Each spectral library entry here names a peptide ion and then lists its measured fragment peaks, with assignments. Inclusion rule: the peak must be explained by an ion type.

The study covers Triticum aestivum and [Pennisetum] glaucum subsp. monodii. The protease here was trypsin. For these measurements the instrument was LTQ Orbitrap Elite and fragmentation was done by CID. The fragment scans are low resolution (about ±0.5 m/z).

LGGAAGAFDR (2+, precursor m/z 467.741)
170.97 11 b2
175.11 3 y1
228.06 9 b3
271.10 19 a4
290.07 4 y2
299.09 11 b4
342.16 22 a5
370.19 23 b5
371.23 4 b5 13C
437.19 22 y3
438.19 6 y3 13C
480.23 6 b7-H2O
498.26 6 b7
499.38 2 b7 13C
508.22 17 y4
509.20 5 y4 13C
565.32 100 y5
566.31 26 y5 13C
636.38 60 y6
637.45 15 y6 13C
707.37 9 y7
764.40 27 y8
765.42 6 y8 13C
821.35 19 y9
822.46 8 y9 13C
Match confidence: 0.99

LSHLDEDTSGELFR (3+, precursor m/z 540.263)
322.14 30 y2
405.05 8 y7++
435.25 57 y3
436.16 11 y3 13C
451.25 10 b4
490.85 52 b9-H2O++
500.09 51 b9++
564.34 32 y4
566.35 15 b5
621.36 100 y5
622.23 18 y5 13C
649.42 17 b12++
690.40 8 y6-H2O
708.48 24 y6
709.49 12 y6 13C
810.37 15 b7
911.44 14 b8
Match confidence: 0.99

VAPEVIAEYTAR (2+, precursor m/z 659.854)
510.32 7 y4
565.98 5 y10-H2O++
574.97 100 y10++
609.36 5 b6
680.48 2 b7
710.42 11 y6
711.41 1 y6 13C
809.53 2 b8
823.51 10 y7
824.56 2 y7 13C
922.57 4 y8
923.47 1 y8 13C
972.53 1 b9
1148.68 2 y10
Match confidence: 0.99